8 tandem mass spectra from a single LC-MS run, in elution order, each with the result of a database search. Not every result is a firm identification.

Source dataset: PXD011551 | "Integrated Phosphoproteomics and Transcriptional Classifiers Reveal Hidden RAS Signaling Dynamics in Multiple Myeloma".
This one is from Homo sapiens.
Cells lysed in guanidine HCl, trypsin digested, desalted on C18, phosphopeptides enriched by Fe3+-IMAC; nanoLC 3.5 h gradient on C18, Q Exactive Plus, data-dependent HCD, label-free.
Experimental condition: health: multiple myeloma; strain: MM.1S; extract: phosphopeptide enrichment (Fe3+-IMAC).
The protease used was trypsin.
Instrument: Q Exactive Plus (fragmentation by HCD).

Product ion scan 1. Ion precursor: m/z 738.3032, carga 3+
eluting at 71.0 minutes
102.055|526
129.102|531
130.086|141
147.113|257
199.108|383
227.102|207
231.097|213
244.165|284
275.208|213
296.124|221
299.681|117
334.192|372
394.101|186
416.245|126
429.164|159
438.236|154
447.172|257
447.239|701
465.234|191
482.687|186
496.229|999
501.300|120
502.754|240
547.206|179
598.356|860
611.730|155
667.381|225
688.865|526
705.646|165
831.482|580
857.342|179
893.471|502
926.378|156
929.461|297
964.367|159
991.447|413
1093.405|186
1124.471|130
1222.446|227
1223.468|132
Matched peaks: y1 +K = 147.11 | y2 +K = 275.21 | y4 +PE = 501.30 | y5 +P = 598.36 | y5 2+ = 299.68 | y8 +PES[+79.9663] = 991.45 | y8 2+ = 496.23 | b2 +TP = 199.11 | b8 = 964.37 | b8 2+ = 482.69 | b9 +E = 1093.41 | b9 2+ = 547.21 | b10 +E = 1222.45 | b10 2+ = 611.73 | y1-H2O = 129.10 | y1-NH3 = 130.09 | y6-H3PO4 = 667.38 | y6-H3PO4 2+ = 334.19 | y8-H3PO4 = 893.47 | y8-H3PO4 2+ = 447.24 | b10-H3PO4 = 1124.47 | p-H3PO4 3+ = 705.65 | internal EP = 227.10 | internal PES[+79.9663] = 394.10 | immonium E = 102.06
ID: TPS[+79.9663]PKEEDEEPES[+79.9663]PPEKK [very likely]
Calculated monoisotopic mass: 2211.8862 Da | Bond coverage: 8 of 17 | Observed mass: 2211.888 Da

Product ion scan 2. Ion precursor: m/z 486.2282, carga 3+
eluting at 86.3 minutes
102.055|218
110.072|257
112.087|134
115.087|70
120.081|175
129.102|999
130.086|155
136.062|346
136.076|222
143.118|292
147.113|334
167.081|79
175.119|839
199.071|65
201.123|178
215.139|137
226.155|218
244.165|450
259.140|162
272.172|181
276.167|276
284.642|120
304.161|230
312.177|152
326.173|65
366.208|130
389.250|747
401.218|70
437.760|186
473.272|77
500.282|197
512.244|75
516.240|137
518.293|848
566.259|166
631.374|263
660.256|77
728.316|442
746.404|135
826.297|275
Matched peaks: y1 +R = 175.12 | y2 +T = 276.17 | y3 +I = 389.25 | y4 +E = 518.29 | y5 +I = 631.37 | y6 +D = 746.40 | b7 = 826.30 | y2-NH3 = 259.14 | y4-H2O = 500.28 | b5-H3PO4 = 512.24 | b7-H3PO4 = 728.32 | internal IT = 215.14 | immonium E = 102.06 | immonium R-NH3 = 112.09
ID: KGES[+79.9663]QTDIEITR [very likely]; else KGESQT[+79.9663]DIEITR [long shot]
The doubt is over which residue is modified.
Calculated monoisotopic mass: 1455.6607 Da | Bond coverage: 6 of 11 | Observed mass: 1455.663 Da

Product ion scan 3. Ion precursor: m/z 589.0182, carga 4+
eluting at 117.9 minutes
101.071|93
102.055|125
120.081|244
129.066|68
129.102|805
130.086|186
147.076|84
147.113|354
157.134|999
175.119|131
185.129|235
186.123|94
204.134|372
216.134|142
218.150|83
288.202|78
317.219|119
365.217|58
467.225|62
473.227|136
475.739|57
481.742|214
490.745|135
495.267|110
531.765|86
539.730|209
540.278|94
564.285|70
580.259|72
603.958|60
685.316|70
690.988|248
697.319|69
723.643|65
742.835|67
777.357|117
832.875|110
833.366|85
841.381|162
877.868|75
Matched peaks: y1 +K = 147.11 | y2 +G = 204.13 | y3 +I = 317.22 | y19 3+ = 723.64 | b2 +AL = 185.13 | y1-H2O = 129.10 | y1-NH3 = 130.09 | y2-H2O = 186.12 | y14-H3PO4 2+ = 777.36 | y15-H3PO4 2+ = 841.38 | a2 = 157.13 | internal SK = 216.13 | immonium Q = 101.07 | immonium F = 120.08
ID: ALSSSKQS[+79.9663]SSSRDDNMFQIGK [toss-up]; else ALSSSKQSS[+79.9663]SSRDDNMFQIGK [long shot]; else ALSSSKQSSS[+79.9663]SRDDNMFQIGK [long shot]; else ALSSSKQSSSS[+79.9663]RDDNMFQIGK [long shot]
The doubt is over which residue is modified.
Observed mass: 2352.044 Da

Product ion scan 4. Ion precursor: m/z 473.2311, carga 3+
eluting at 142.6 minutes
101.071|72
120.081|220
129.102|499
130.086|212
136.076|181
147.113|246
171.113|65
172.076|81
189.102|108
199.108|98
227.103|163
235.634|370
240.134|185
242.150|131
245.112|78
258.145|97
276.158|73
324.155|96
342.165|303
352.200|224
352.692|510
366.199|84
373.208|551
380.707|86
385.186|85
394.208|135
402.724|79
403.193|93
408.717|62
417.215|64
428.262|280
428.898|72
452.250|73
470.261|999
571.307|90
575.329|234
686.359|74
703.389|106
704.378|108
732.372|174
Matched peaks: y1 +K = 147.11 | y2 +E = 276.16 | y3 +P = 373.21 | y4 +P = 470.26 | y4 2+ = 235.63 | y5 +T = 571.31 | y1-H2O = 129.10 | y1-NH3 = 130.09 | y2-H2O = 258.15 | y4-H2O = 452.25 | b2-NH3 = 240.13 | b2-H2O 2+ = 120.08 | b3-NH3 = 403.19 | a1 = 101.07 | internal TP-CO = 171.11 | internal TP = 199.11 | internal PE = 227.10 | internal PPE = 324.16 | immonium Y = 136.08
ID: QKYLS[+79.9663]FTPPEK [very likely]
Calculated monoisotopic mass: 1416.6690 Da | Bond coverage: 5 of 10 | Observed mass: 1416.671 Da

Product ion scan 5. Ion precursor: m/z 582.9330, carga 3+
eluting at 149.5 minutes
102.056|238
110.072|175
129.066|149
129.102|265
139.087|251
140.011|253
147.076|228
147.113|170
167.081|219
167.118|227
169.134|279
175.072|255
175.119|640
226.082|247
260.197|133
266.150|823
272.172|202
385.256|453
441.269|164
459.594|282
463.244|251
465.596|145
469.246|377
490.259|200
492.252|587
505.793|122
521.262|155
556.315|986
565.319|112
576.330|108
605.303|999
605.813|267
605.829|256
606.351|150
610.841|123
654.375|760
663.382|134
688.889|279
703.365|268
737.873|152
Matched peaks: y1 +R = 175.12 | y3 +PI = 385.26 | y8 2+ = 490.26 | y10 2+ +TE = 605.30 | y12 2+ +PV = 703.37 | y12 3+ = 469.25 | b2 +SS = 175.07 | y8-H3PO4 2+ = 441.27 | y9-H3PO4 2+ = 505.79 | y10-H3PO4 2+ = 556.32 | y12-H3PO4 2+ = 654.38 | y13-H3PO4 2+ = 737.87 | a2 = 147.08 | immonium E = 102.06
ID: SSS[+79.9663]PVTELASRS[+79.9663]PIR [very likely]; else SSS[+79.9663]PVTELAS[+79.9663]RSPIR [long shot]
The doubt is over which residue is modified.
Calculated monoisotopic mass: 1745.7750 Da | Bond coverage: 6 of 14 | Observed mass: 1745.777 Da

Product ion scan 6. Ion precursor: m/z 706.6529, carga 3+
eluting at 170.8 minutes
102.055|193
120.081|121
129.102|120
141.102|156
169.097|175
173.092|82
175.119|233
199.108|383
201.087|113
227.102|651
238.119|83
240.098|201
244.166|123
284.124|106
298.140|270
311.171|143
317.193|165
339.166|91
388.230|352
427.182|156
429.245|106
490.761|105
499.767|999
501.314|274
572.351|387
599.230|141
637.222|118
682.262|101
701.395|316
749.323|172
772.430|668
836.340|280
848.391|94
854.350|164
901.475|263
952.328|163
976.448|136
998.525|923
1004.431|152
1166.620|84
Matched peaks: y1 +R = 175.12 | y3 +AA = 317.19 | y4 +A = 388.23 | y5 +L = 501.31 | y6 +A = 572.35 | y7 +E = 701.40 | y8 +A = 772.43 | y9 +E = 901.48 | y10 +P = 998.53 | y10 2+ = 499.77 | y12 +PA = 1166.62 | b2 +AT = 173.09 | b6 = 637.22 | b9 +GEE = 952.33 | y10-H2O 2+ = 490.76 | b9-H3PO4 = 854.35 | internal PA-CO = 141.10 | internal PA = 169.10 | internal EP-CO = 199.11 | internal EA = 201.09 | internal EP = 227.10 | internal PAD = 284.12 | internal EPA = 298.14 | internal EEPA = 427.18 | internal PADGEE = 599.23 | immonium E = 102.06
ID: ATT[+79.9663]PADGEEPAPEAEALAAAR [very likely]
Calculated monoisotopic mass: 2116.9314 Da | Bond coverage: 12 of 20 | Observed mass: 2116.937 Da

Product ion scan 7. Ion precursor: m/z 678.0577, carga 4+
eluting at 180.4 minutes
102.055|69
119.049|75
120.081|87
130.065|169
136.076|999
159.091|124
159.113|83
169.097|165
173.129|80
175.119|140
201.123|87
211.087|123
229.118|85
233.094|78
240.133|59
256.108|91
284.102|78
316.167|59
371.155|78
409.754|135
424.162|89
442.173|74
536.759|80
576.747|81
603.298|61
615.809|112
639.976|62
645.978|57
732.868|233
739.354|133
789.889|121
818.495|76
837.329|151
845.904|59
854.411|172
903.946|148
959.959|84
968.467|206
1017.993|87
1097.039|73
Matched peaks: y1 +R = 175.12 | y6 = 818.50 | y6 2+ = 409.75 | y9 2+ +HC[+57.0215]D = 615.81 | y11 2+ +PH = 732.87 | y12 2+ +N = 789.89 | y13 2+ +E = 854.41 | y14 2+ +V = 903.95 | y15 2+ +E = 968.47 | y15 3+ = 645.98 | y16 2+ +V = 1017.99 | y18 2+ +GT = 1097.04 | y13-NH3 2+ = 845.90 | y15-NH3 2+ = 959.96 | b2-H3PO4 = 233.09 | internal TV-CO = 173.13 | internal TV = 201.12 | internal VE = 229.12 | immonium E = 102.06 | immonium F = 120.08 | immonium Y = 136.08 | immonium W = 159.09
ID: YS[+79.9663]WGTVEVENPHHC[+57.0215]DFLNLRR [very likely]; else Y[+79.9663]SWGTVEVENPHHC[+57.0215]DFLNLRR [long shot]
The doubt is over which residue is modified.
Calculated monoisotopic mass: 2708.1955 Da | Bond coverage: 10 of 20 | Observed mass: 2708.202 Da

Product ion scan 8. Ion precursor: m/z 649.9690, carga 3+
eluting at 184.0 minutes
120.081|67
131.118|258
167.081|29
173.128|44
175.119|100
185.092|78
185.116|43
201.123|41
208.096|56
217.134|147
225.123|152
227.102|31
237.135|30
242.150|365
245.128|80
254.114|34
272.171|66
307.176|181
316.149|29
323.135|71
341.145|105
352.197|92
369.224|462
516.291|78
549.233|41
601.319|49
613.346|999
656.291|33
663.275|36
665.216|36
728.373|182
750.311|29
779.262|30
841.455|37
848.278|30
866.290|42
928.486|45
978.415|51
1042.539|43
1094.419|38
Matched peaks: y1 +R = 175.12 | y2 +P = 272.17 | y3 +P = 369.22 | y3 2+ = 185.12 | y4 +F = 516.29 | y5 +P = 613.35 | y5 2+ = 307.18 | y6 +D = 728.37 | y7 +L = 841.46 | y8 +S = 928.49 | y9 +N = 1042.54 | b2 +LQ = 242.15 | y3-NH3 = 352.20 | b2-NH3 = 225.12 | internal PS-H2O = 167.08 | internal SL-CO = 173.13 | internal PS = 185.09 | internal SL = 201.12 | internal PF-CO = 217.13 | internal PE = 227.10 | internal PF = 245.13 | internal SLD = 316.15 | internal PEN-H2O = 323.14 | internal PEN = 341.15 | internal PENSLD = 656.29 | internal PSSS[+79.9663]PE = 665.22 | immonium F = 120.08
ID: LQPSSS[+79.9663]PENSLDPFPPR [likely]; else LQPSS[+79.9663]SPENSLDPFPPR [long shot]; else LQPS[+79.9663]SSPENSLDPFPPR [long shot]
The doubt is over which residue is modified.
Observed mass: 1946.885 Da